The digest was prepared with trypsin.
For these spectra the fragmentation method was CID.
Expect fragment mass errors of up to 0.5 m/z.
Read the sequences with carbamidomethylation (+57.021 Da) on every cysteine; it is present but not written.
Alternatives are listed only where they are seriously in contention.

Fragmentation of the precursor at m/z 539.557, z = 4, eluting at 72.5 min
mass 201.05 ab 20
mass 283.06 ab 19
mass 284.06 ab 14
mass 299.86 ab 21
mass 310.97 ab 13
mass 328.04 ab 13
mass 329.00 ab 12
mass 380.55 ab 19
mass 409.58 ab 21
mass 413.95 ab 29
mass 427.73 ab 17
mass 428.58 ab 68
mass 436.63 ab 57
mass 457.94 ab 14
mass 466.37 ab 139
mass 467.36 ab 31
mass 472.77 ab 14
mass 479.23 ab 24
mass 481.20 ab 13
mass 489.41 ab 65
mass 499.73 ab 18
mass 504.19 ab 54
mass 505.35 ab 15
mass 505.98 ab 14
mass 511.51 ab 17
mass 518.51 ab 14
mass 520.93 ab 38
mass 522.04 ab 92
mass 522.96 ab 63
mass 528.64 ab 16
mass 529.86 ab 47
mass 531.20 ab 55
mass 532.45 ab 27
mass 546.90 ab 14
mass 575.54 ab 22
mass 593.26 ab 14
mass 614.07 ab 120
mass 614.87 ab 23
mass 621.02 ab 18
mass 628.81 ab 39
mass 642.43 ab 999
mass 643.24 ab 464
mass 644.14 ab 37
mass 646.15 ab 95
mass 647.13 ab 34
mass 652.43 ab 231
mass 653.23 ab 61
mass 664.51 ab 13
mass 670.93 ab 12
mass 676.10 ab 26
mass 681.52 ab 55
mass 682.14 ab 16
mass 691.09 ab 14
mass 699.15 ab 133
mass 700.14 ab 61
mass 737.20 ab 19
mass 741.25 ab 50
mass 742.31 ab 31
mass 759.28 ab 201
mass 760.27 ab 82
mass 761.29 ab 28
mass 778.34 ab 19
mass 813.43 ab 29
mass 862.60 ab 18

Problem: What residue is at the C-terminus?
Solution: K = lysine.

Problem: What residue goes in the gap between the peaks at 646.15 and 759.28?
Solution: Difference 113.13, in line with leucine or isoleucine (L/I) (residue mass 113.08).

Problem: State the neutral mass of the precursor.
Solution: Neutral mass: 2154.199 Da; formula: (m/z − 1.00728) × 4.

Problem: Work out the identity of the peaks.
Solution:
* 201.05 = b2
* 466.37 = y14³⁺
* 479.23 = y9²⁺
* 531.20 = b5
* 614.07 = y12²⁺
* 642.43 = y13²⁺
* 646.15 = b6
* 647.13 = b6 13C
* 652.43 = y19³⁺
* 699.15 = y14²⁺
* 741.25 = b7-H2O
* 742.31 = b7-H2O 13C
* 759.28 = b7
* 760.27 = b7 13C

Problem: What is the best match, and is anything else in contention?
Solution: LSACVDLLGGLVHGVIGHPLK 99%

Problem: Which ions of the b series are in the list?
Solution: b2, b5, b6 and b7.

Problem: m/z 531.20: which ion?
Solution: m/z 531.20, ion b5, the first 5 residues (LSACV), charge 1+.

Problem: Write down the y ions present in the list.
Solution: y9, y12, y13, y14 and y19.

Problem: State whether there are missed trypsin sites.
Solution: No site was missed.